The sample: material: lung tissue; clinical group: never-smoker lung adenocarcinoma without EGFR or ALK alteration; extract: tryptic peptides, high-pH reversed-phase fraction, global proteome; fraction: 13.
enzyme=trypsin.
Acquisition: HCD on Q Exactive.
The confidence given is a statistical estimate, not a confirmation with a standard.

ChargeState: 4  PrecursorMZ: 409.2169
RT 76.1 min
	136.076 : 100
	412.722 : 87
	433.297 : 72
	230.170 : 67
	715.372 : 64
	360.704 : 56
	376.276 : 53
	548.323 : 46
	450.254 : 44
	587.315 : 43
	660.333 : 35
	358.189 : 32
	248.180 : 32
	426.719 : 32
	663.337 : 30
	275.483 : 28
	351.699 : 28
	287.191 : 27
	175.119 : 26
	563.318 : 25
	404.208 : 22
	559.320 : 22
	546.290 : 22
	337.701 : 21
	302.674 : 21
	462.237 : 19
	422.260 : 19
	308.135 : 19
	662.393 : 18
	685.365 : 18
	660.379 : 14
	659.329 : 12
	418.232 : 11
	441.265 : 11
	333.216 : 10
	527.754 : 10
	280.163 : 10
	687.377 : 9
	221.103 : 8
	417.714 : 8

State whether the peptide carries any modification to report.
Yes, modified as follows: a TMT 6/10/11-plex tag on the N-terminus and a TMT 6/10/11-plex tag on K10.

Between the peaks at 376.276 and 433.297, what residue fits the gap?
gap=57.021; residue=glycine (G); residue mass=57.021

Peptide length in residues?
10 residues long.

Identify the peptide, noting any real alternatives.
(+229.16)-GYHQHAYDGK(+229.16) (0.99)

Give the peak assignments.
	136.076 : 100 immonium Y
	412.722 : 87 ?
	433.297 : 72 y2
	230.170 : 67 cleaved tag
	715.372 : 64 b4
	360.704 : 56 ?
	376.276 : 53 y1
	548.323 : 46 y3
	450.254 : 44 b2
	587.315 : 43 b3
	660.333 : 35 ?
	358.189 : 32 b4^2
	248.180 : 32 ?
	426.719 : 32 b5^2
	663.337 : 30 ?
	275.483 : 28 ?
	351.699 : 28 ?
	287.191 : 27 b1
	175.119 : 26 ?
	563.318 : 25 ?
	404.208 : 22 ?
	559.320 : 22 a3
	546.290 : 22 ?
	337.701 : 21 ?
	302.674 : 21 ?
	462.237 : 19 b6^2
	422.260 : 19 a2
	308.135 : 19 ?
	662.393 : 18 ?
	685.365 : 18 ?
	660.379 : 14 ?
	659.329 : 12 ?
	418.232 : 11 ?
	441.265 : 11 ?
	333.216 : 10 ?
	527.754 : 10 ?
	280.163 : 10 ?
	687.377 : 9 a4
	221.103 : 8 ?
	417.714 : 8 b5-H2O^2

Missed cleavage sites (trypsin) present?
No, none.

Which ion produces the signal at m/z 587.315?
m/z 587.315 is labelled b3, which refers to the first 3 residues (GYH), charge 1+.